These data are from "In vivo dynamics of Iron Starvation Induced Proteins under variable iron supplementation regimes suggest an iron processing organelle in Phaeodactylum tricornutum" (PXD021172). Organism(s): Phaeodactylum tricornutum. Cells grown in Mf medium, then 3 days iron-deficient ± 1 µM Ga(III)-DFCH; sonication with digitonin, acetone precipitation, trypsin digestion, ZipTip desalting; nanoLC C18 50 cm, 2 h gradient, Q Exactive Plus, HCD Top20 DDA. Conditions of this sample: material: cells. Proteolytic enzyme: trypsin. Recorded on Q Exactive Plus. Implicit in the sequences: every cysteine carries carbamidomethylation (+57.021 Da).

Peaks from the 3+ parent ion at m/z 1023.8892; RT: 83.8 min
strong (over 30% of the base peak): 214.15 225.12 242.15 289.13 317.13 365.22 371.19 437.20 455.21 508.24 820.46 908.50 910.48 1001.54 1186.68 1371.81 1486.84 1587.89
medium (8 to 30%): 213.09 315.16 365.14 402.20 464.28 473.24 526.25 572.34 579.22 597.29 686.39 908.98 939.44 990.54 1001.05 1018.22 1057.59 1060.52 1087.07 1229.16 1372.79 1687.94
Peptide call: QLETAAENVLSNLVTN[Deamidated]GKPVAVLQDVFAK (prob. 90%)
Chemical formula: C136H225N35O45
Calculated mass: 3068.6394 Da
Precursor mass error: +2.1 ppm
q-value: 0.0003
Source protein: Uncharacterized protein (PHATRDRAFT_47811, B7G500)
Location: 124-152
Organism: Phaeodactylum tricornutum
Observed mass: 3068.646 Da
Identified fragments:
mz,ion
214.15,a_2+
225.12,b_2-NH3+
242.15,b_2+
315.16,internal LSN
365.22,y_3+
371.19,b_3+
402.20,internal TN[Deamidated]GK
455.21,b_4-NH3+
464.28,y_4+
526.25,b_5-NH3+
597.29,b_6-NH3+
686.39,y_13++
820.46,y_7+
939.44,b_9-NH3+
1001.05,y_19++
1018.22,precursor-NH3+++
1057.59,y_20++
1186.68,y_11+
1371.81,y_13+
1486.84,y_14+
1587.89,y_15+